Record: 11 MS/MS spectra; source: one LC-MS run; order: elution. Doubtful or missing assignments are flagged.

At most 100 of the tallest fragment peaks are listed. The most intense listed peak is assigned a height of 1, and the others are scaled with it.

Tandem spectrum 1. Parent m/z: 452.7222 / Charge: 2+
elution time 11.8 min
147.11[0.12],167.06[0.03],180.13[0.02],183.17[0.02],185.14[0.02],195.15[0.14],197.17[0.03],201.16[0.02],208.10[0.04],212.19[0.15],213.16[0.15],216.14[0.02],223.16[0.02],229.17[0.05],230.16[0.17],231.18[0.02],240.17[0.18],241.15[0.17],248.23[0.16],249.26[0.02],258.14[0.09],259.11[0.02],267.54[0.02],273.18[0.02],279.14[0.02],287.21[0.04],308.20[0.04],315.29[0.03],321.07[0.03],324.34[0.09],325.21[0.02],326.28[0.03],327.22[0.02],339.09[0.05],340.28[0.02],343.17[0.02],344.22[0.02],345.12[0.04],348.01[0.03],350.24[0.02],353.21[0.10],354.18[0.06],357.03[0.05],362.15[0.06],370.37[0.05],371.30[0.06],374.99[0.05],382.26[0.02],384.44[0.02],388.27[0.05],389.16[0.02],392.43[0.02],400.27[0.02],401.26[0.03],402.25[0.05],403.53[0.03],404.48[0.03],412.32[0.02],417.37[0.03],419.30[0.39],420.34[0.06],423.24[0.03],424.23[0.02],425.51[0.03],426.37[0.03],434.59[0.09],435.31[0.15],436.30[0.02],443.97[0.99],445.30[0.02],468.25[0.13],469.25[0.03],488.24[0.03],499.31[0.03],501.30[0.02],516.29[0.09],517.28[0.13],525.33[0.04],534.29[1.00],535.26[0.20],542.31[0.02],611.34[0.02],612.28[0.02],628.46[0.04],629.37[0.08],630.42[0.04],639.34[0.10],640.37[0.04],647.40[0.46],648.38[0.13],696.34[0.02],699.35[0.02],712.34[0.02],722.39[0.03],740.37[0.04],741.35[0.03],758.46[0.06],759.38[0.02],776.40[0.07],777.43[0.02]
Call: none found
Precursor neutral mass: 903.430 Da

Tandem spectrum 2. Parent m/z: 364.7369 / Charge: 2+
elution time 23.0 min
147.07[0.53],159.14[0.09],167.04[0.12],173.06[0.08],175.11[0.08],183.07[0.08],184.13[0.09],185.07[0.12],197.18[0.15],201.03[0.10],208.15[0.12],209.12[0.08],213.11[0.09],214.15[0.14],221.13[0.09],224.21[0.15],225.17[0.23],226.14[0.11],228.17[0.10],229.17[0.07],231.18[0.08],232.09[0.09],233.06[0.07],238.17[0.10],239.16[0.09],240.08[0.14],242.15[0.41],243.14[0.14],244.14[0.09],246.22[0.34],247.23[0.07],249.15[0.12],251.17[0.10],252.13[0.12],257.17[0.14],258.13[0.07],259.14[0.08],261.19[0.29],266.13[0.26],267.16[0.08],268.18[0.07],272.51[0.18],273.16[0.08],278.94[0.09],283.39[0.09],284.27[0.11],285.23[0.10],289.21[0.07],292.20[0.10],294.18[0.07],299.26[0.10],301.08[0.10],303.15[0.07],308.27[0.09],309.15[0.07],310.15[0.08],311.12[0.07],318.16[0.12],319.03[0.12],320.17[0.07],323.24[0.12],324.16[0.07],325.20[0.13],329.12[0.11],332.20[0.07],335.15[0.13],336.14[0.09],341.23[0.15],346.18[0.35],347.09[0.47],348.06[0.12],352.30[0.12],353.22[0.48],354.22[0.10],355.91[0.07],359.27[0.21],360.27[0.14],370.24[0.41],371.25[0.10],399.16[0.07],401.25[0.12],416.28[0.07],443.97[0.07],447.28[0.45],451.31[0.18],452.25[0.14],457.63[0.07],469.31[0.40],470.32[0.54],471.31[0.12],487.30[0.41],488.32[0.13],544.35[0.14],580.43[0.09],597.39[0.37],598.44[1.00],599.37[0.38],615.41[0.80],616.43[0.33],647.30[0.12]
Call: SPGKVLK
Chance of being right: 35%
Also possible: another sequence or form (65%)
Precursor neutral mass: 727.459 Da
Fragment matches: y1 147.07 | b4 370.24 | b3 242.15 | y4 487.30 | b5 469.31 | y3 359.27 | b5-H2O 451.31 | b3-H2O 224.21 | y3-H2O 341.23 | y5 544.35 | a3 214.15 | y4 M+1 488.32 | b2 185.07 | b4 M+1 371.25 | parent-H2O 2+ 355.91

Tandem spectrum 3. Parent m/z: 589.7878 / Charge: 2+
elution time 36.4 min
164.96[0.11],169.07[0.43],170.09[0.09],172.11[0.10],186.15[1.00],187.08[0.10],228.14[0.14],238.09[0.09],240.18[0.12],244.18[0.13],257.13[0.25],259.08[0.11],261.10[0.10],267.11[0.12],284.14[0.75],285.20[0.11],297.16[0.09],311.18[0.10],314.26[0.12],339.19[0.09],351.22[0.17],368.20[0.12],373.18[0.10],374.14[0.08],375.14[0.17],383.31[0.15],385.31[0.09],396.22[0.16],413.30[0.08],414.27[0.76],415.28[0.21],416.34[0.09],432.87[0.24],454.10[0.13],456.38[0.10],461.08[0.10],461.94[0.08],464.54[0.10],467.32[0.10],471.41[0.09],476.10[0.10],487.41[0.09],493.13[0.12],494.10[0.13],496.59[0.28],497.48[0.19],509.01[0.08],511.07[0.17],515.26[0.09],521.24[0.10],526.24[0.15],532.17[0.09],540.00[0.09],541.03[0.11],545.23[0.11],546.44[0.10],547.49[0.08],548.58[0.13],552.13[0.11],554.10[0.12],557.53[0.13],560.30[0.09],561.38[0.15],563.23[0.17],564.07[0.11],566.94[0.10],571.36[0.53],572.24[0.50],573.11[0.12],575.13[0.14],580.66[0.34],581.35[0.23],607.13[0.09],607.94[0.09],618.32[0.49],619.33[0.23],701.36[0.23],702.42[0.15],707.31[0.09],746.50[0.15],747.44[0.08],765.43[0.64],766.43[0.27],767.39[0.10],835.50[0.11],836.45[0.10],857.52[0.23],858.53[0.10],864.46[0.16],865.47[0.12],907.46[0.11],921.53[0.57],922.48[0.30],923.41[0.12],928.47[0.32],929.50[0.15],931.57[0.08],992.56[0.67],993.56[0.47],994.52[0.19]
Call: not identified
Precursor neutral mass: 1177.561 Da

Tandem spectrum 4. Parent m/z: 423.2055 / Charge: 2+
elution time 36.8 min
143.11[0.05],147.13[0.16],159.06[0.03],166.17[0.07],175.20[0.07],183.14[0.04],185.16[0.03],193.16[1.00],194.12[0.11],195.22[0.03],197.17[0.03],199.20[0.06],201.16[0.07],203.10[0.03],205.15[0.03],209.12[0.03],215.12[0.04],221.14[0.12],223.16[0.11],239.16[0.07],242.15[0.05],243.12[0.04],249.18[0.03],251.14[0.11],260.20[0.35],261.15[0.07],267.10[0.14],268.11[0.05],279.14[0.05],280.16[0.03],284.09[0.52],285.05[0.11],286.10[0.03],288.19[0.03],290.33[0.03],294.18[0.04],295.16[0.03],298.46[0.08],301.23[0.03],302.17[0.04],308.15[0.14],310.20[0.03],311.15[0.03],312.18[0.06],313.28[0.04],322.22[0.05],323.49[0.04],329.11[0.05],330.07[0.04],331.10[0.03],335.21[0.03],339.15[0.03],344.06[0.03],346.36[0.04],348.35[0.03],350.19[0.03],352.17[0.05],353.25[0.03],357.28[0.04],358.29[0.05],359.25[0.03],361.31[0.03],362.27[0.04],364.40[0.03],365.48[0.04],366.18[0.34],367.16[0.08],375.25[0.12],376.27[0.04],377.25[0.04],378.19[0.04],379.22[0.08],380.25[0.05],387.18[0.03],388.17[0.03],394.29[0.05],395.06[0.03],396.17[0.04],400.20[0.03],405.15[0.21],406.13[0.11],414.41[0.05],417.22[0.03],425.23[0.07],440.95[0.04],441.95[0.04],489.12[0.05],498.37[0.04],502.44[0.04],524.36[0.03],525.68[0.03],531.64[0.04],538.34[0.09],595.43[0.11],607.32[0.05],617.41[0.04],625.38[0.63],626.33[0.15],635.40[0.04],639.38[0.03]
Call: GYSYDLK
Chance of being right: 90%
Elemental formula: C39H56N8O13
Bond coverage: 5 of 6
Precursor neutral mass: 844.396 Da
Fragment matches: a2 193.16 | y5 625.38 | y2 260.20 | y1 147.13 | y5 M+1 626.33 | b3 308.15 | b2 221.14 | y3 375.25 | y4 538.34 | y5-H2O 607.32 | y3 M+1 376.27 | b2-H2O 203.10

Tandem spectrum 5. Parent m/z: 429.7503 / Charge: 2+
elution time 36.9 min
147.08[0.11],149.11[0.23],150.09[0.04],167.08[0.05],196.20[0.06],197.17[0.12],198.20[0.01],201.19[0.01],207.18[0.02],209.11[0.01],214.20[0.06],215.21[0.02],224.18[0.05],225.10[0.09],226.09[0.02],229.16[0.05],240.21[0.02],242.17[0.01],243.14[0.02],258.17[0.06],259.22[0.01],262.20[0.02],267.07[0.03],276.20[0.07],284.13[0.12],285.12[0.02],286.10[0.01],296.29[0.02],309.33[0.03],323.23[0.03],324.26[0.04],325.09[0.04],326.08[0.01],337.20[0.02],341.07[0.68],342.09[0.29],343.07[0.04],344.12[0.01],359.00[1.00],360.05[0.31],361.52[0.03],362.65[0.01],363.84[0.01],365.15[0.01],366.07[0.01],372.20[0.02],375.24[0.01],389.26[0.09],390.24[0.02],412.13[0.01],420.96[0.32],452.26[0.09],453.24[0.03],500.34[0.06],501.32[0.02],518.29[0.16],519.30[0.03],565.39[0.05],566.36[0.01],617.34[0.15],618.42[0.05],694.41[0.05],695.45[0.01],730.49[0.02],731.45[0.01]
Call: QLVEIEK
Chance of being right: 95%
Elemental formula: C38H67N9O13
Bond coverage: 5 of 6
Precursor neutral mass: 857.486 Da
Fragment matches: b3 341.07 | parent-H2O 2+ 420.96 | y4 518.29 | y5 617.34 | y1 147.08 | y3 389.26 | b2-NH3 225.10 | b4-H2O 452.26 | y2 276.20 | y4-H2O 500.34 | y2-H2O 258.17 | a2 214.20 | b2-H2O 224.18 | y5 M+1 618.42 | b5-H2O 565.39 | b6-H2O 694.41 | b3-NH3 324.26 | y4 M+1 519.30 | b3-H2O 323.23 | y5 2+ 309.33 | y4-H2O M+1 501.32 | y3 M+1 390.24

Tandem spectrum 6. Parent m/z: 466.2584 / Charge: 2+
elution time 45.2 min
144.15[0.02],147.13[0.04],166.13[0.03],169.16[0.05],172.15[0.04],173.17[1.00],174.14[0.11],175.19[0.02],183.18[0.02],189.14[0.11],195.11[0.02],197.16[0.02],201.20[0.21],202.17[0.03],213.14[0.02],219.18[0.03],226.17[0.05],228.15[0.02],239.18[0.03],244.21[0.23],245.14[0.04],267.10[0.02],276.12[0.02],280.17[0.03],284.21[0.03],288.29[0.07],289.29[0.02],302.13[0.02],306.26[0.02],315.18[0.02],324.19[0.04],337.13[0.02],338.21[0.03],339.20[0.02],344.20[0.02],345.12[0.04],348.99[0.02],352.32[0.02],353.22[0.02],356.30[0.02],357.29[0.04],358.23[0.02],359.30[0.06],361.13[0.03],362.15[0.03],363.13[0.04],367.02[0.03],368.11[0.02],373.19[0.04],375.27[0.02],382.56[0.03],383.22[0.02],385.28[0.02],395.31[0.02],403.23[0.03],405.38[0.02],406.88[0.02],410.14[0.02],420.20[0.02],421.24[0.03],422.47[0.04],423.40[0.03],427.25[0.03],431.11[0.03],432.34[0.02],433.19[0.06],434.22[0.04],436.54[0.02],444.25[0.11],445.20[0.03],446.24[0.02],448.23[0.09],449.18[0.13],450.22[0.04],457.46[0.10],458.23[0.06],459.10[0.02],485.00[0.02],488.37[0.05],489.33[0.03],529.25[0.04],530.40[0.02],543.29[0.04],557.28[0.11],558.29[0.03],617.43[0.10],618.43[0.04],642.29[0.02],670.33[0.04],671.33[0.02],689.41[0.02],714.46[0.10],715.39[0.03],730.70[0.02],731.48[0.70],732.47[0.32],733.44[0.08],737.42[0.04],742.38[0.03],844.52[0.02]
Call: LSNEDILK
Chance of being right: 75%
Also possible: another sequence or form (25%)
Precursor neutral mass: 930.502 Da
Fragment matches: a2 173.17 | y6 731.48 | y6 M+1 732.47 | b2 201.20 | b4 444.25 | parent-H2O 2+ 457.46 | y6-NH3 714.46 | y5 617.43 | y4 488.37 | y1 147.13 | y5 M+1 618.43 | y6-NH3 M+1 715.39 | b4-NH3 427.25 | b4 M+1 445.20 | b2-H2O 183.18

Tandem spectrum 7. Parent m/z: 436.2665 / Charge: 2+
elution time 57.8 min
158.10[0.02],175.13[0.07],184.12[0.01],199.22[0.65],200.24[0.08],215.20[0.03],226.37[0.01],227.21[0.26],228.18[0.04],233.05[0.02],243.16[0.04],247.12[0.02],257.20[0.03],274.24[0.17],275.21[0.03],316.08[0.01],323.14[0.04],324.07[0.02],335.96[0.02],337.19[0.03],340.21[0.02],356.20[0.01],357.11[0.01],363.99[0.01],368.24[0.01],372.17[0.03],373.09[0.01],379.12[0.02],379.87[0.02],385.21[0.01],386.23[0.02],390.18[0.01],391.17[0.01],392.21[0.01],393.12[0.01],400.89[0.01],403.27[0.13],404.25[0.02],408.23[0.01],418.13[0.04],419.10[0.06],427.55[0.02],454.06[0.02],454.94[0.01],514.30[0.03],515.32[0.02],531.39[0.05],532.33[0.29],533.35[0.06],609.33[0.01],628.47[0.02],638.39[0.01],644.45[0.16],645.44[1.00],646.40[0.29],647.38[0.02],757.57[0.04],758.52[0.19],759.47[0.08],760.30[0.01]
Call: IILEEVR
Chance of being right: 95%
Elemental formula: C39H70N10O12
Bond coverage: 6 of 6
Precursor neutral mass: 870.518 Da
Fragment matches: y5 645.44 | a2 199.22 | y5 M+1 646.40 | y4 532.33 | b2 227.21 | y6 758.52 | y2 274.24 | y3 403.27 | y6 M+1 759.47 | y1 175.13 | y4 M+1 533.35 | y4-H2O 514.30 | y2-NH3 257.20 | y3 M+1 404.25 | b3 340.21

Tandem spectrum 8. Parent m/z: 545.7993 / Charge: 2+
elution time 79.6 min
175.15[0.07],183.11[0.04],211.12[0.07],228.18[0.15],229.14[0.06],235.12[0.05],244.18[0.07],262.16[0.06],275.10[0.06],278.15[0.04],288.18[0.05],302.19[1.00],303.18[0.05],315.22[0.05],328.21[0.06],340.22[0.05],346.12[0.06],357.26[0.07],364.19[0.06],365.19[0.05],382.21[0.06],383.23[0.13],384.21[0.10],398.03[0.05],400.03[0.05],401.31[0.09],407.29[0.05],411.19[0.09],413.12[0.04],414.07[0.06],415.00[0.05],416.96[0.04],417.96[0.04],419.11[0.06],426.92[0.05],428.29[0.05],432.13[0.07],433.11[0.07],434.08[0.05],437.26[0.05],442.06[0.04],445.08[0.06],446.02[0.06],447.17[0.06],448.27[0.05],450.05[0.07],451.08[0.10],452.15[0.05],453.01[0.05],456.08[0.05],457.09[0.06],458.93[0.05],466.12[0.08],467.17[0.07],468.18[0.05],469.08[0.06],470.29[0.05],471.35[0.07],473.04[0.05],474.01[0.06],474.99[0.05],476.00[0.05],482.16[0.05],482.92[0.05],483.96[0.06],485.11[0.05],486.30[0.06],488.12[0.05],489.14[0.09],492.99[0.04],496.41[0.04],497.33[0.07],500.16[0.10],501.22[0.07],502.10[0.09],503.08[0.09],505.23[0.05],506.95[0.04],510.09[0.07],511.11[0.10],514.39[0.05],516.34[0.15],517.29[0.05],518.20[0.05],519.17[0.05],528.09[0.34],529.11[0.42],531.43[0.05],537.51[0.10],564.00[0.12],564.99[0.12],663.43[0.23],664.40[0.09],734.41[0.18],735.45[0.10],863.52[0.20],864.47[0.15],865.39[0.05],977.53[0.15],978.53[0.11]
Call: INEAFDLLR
Chance of being right: 99%
Elemental formula: C49H79N13O15
Bond coverage: 8 of 8
Precursor neutral mass: 1089.584 Da
Fragment matches: y5 663.43 | y7 863.52 | y6 734.41 | y4 516.34 | y8 977.53 | b2 228.18 | y3-H2O 383.23 | y8 M+1 978.53 | y6 M+1 735.45 | y5 M+1 664.40 | y3 401.31 | b4-NH3 411.19 | b3 357.26 | y1 175.15 | b2-NH3 211.12 | b3-NH3 340.22 | y2 288.18 | y4 M+1 517.29 | b4 428.29

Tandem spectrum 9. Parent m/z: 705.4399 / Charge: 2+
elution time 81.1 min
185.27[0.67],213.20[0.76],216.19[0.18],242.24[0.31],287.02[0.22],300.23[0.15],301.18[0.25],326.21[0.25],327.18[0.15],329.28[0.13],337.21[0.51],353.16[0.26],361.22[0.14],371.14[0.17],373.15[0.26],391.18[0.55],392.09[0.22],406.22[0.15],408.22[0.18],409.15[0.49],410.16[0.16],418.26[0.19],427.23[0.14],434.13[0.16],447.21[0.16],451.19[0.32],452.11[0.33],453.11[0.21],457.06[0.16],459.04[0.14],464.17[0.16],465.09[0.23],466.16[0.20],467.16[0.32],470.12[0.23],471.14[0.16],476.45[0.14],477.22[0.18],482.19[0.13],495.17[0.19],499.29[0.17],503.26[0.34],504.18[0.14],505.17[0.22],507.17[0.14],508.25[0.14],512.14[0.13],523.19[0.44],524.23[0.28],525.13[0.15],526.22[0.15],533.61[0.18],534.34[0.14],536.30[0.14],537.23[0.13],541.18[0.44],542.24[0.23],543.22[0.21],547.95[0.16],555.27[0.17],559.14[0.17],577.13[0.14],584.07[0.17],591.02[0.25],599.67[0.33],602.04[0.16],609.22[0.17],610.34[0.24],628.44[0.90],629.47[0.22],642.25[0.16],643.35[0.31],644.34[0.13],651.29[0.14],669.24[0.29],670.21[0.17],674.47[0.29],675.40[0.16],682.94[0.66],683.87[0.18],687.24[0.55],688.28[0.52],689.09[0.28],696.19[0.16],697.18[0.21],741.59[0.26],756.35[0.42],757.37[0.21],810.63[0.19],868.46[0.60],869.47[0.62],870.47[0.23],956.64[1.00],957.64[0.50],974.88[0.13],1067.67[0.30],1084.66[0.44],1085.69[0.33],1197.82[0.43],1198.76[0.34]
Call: VIIQSQLPIGTLK
Chance of being right: 95%
Elemental formula: C65H116N16O18
Bond coverage: 8 of 12
Precursor neutral mass: 1408.865 Da
Fragment matches: y9 956.64 | y6 628.44 | b2 213.20 | a2 185.27 | y8 869.47 | y9 M+1 957.64 | y10 1084.66 | y11 1197.82 | y11 M+1 1198.76 | y10 M+1 1085.69 | y11 2+ 599.67 | y2-H2O 242.24 | y10-NH3 1067.67 | y7 741.59 | b3 326.21 | y8 M+1 870.47 | y6 M+1 629.47 | y4 418.26 | y3 361.22

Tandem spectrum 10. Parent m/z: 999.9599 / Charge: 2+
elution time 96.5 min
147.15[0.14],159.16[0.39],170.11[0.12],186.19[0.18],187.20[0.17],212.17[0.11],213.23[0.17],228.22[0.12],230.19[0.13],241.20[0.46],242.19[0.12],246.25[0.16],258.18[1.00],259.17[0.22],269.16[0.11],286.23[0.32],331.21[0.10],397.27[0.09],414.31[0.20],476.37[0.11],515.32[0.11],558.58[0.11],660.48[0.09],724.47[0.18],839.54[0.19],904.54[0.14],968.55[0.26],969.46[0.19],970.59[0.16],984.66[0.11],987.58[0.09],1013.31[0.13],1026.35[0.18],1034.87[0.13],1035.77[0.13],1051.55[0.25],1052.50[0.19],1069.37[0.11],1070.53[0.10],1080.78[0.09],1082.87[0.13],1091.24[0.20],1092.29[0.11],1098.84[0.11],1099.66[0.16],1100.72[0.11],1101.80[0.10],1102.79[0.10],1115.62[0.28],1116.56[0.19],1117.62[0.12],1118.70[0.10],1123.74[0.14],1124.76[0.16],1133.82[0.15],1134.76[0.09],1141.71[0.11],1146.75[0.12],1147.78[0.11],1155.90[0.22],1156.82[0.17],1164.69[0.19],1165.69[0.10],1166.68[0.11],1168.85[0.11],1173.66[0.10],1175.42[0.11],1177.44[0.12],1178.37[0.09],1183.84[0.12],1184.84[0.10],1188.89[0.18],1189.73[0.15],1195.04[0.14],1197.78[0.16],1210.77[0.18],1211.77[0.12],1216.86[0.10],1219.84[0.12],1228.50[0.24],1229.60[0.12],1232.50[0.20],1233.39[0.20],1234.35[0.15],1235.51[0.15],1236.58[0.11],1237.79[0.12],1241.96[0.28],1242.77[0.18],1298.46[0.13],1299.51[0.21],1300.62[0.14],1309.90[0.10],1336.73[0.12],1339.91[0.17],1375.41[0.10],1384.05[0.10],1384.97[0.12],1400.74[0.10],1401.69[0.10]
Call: unknown
Precursor neutral mass: 1997.905 Da

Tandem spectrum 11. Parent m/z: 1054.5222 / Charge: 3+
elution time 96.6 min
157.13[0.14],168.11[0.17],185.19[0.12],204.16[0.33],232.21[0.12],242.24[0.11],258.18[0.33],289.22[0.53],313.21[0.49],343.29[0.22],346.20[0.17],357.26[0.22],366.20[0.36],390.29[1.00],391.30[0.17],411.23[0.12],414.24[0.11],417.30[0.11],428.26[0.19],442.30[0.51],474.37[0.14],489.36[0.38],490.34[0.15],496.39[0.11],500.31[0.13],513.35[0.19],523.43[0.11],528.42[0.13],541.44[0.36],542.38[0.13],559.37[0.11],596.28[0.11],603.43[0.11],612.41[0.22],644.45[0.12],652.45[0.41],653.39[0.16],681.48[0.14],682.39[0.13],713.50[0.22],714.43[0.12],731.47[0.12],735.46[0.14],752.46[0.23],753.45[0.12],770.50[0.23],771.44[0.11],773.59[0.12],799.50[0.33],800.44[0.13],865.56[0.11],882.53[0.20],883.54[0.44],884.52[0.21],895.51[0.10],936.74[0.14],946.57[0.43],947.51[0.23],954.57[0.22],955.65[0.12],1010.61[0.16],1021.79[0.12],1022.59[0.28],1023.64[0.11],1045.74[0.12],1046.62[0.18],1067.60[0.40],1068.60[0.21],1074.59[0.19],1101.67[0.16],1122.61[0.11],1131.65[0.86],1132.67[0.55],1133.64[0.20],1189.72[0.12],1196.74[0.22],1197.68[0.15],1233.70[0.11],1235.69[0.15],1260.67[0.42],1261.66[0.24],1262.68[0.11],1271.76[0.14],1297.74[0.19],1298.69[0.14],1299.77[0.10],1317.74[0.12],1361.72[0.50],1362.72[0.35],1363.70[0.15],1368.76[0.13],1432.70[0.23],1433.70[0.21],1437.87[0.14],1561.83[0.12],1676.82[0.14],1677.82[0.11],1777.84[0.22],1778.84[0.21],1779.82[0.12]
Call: AIQEVATGIAFLGITDEATEGQFM[+15.9949]YVTGGR
Chance of being right: 99%
Elemental formula: C139H217N35O47S
Bond coverage: 26 of 29
Precursor neutral mass: 3160.545 Da
Fragment matches: y4 390.29 | y10 1131.65 | y10 M+1 1132.67 | y3 289.22 | b4 442.30 | y12 1361.72 | b3 313.21 | b9 883.54 | y8 946.57 | y11 1260.67 | y6 652.45 | y5 489.36 | b5 541.44 | y12 M+1 1362.72 | y7 799.50 | y11 M+1 1261.66 | y13 1432.70 | b8 770.50 | y8 M+1 947.51 | b8-H2O 752.46 | b10 954.57 | y16 1777.84 | b7 713.50 | y22 2+ or b12-H2O 1196.74 | b6 612.41 | y13 M+1 1433.70 | y16 M+1 1778.84 | b9 M+1 884.52 | a5 513.35 | y9 1074.59 | y4 M+1 391.30 | b11 1101.67 | y6 M+1 653.39 | y5 M+1 490.34 | b13 1271.76 | y15 1676.82 | y12 2+ 681.48 | y7 M+1 800.44 | b5 M+1 542.38 | y14 1561.83 | b10 M+1 955.65 | b7 M+1 714.43 | b2 185.19 | y2 232.21 | y15 M+1 1677.82 | b5-H2O 523.43 | b8 M+1 771.44 | b17 2+ or b9-H2O 865.56

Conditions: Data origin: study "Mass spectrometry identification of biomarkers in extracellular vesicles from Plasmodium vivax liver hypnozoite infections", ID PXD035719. Sample conditions: material: plasma extracellular vesicles. Digestion of the proteins employed trypsin. Acquisition details: instrument Orbitrap Fusion Lumos, fragmentation HCD. Fragment m/z values are accurate only to about 0.5.